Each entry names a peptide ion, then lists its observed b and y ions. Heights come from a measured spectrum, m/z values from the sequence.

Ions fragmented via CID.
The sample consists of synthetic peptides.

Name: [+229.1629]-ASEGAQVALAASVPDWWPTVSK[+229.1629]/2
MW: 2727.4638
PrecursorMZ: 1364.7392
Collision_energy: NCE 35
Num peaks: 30
463.308 9 y2
517.282 7 b3
562.376 4 y3
574.303 4 b4
645.341 10 b5
663.424 2 y4
760.477 68 y5
773.399 35 b6
872.468 36 b7
943.505 47 b8
946.556 22 y6
1056.589 59 b9
1127.626 63 b10
1132.635 53 y7
1171.123 2 y20(2+)
1198.663 55 b11
1247.662 4 y8
1285.695 25 b12
1344.715 100 y9
1384.763 6 b13
1443.783 12 y10
1530.815 22 y11
1596.843 20 b15
1601.853 22 y12
1672.890 19 y13
1782.922 7 b16
1785.974 8 y14
1857.011 11 y15
1956.079 2 y16
1969.002 13 b17

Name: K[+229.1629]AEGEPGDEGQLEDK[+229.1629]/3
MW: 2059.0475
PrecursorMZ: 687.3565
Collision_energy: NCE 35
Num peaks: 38
367.218 3 y4(2+)
376.276 25 y1
429.302 4 b2
431.248 3 y5(2+)
449.745 3 b7(2+)
459.758 3 y6(2+)
491.303 31 y2
507.259 22 b8(2+)
524.280 7 y7(2+)
558.345 9 b3
571.780 18 b9(2+)
581.793 8 y8(2+)
600.291 12 b10(2+)
610.304 8 y9(2+)
615.366 9 b4
620.345 53 y3
658.830 100 y10(2+)
664.320 63 b11(2+)
720.862 62 b12(2+)
723.352 2 y11(2+)
733.429 28 y4
744.409 44 b5
751.862 28 y12(2+)
785.383 34 b13(2+)
816.384 5 y13(2+)
842.897 10 b14(2+)
851.902 4 y14(2+)
861.488 4 y5
898.483 4 b7
918.509 11 y6
1013.510 4 b8
1047.552 6 y7
1142.553 2 b9
1162.579 3 y8
1199.574 3 b10
1219.600 17 y9
1316.653 1 y10
1502.717 2 y12

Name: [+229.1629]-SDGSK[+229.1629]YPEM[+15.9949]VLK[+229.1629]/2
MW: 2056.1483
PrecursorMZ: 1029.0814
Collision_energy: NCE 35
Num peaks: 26
317.202 2 b1
376.276 18 y1
432.229 28 b2
489.360 13 y2
548.806 1 b6(2+)
576.283 2 b4
588.428 7 y3
661.853 2 b8(2+)
735.464 10 y4
741.444 2 y8(2+)
784.960 7 y9(2+)
813.470 100 y10(2+)
841.447 10 b11(2+)
864.506 1 y5
870.984 2 y11(2+)
933.541 19 b5
961.559 29 y6
1096.604 45 b6
1124.622 10 y7
1193.657 1 b7
1322.699 22 b8
1469.735 5 b9
1481.880 2 y8
1568.912 6 y9
1625.934 21 y10
1681.887 14 b11

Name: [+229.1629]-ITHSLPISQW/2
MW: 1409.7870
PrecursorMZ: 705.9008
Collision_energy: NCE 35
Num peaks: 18
333.156 2 y2
343.254 1 b1
391.242 4 b5(2+)
420.188 6 y3
439.768 2 b6(2+)
444.302 3 b2
496.311 17 b7(2+)
539.827 5 b8(2+)
581.361 10 b3
603.856 100 b9(2+)
630.325 71 y5
668.393 10 b4
743.409 3 y6
781.477 85 b5
878.530 2 b6
991.614 18 b7
1068.547 2 y9
1078.646 6 b8

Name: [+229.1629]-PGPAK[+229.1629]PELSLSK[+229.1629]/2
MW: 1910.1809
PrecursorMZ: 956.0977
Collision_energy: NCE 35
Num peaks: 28
376.276 8 y1
384.244 6 b2
463.308 11 y2
481.297 1 b3
552.334 7 b4
568.347 6 b7(2+)
576.392 7 y3
624.889 3 b8(2+)
663.424 13 y4
668.405 6 b9(2+)
680.434 8 y8(2+)
715.953 3 y9(2+)
724.948 6 b10(2+)
764.479 17 y10(2+)
768.464 8 b11(2+)
776.508 20 y5
905.551 4 y6
909.592 77 b5
1002.603 100 y7
1135.688 17 b7
1248.772 10 b8
1335.804 5 b9
1359.861 11 y8
1430.898 4 y9
1448.888 7 b10
1527.951 11 y10
1535.920 6 b11
1584.973 5 y11

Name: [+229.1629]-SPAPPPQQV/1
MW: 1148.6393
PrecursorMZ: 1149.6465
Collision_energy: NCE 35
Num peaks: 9
471.256 8 y4
485.292 9 b3
568.309 24 y5
582.345 2 b4
665.362 100 y6
736.399 2 y7
833.452 12 y8
904.509 7 b7
1032.568 14 b8

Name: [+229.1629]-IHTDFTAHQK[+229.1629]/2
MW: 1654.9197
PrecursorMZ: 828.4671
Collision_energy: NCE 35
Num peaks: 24
343.254 27 b1
376.276 25 y1
472.756 2 b6(2+)
480.313 17 b2
480.777 2 y6(2+)
504.334 38 y2
538.290 5 y7(2+)
581.361 8 b3
588.814 4 y8(2+)
640.833 6 b9(2+)
641.393 38 y3
657.344 33 y9(2+)
696.388 100 b4
712.430 23 y4
813.478 33 y5
843.456 7 b5
944.504 13 b6
960.546 83 y6
1015.541 24 b7
1075.573 26 y7
1152.600 21 b8
1176.621 27 y8
1280.658 14 b9
1313.680 37 y9

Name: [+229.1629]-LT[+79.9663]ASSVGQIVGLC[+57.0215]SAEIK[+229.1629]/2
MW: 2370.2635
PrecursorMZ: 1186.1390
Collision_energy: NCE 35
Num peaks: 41
343.254 5 b1
376.276 26 y1
489.360 21 y2
524.268 10 b2
595.305 9 b3
603.342 3 y9(2+)
618.402 16 y3
659.884 4 y10(2+)
682.337 13 b4
689.440 14 y4
752.424 14 y12(2+)
769.369 2 b5
776.472 20 y5
801.958 10 y13(2+)
845.474 4 y14(2+)
868.438 6 b6
888.990 5 y15(2+)
924.509 4 y16(2+)
925.459 7 b7
936.502 51 y6
1015.016 12 y17(2+)
1049.586 18 y7
1053.518 21 b8
1106.608 100 y8
1166.602 18 b9
1205.676 47 y9
1265.670 35 b10
1318.760 29 y10
1322.692 10 b11
1435.776 15 b12
1446.819 10 y11
1503.840 71 y12
1595.807 3 b13
1602.909 17 y13
1682.839 2 b14
1689.941 21 y14
1753.876 1 b15
1776.973 31 y15
1848.010 46 y16
1882.918 7 b16
1996.002 10 b17

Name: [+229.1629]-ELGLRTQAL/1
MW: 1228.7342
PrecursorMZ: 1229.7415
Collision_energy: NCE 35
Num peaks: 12
359.213 3 b1
472.297 6 b2
529.318 11 b3
588.346 3 y5
642.402 12 b4
701.430 2 y6
758.452 12 y7
798.503 18 b5
871.536 100 y8
899.551 8 b6
1027.610 11 b7
1098.647 23 b8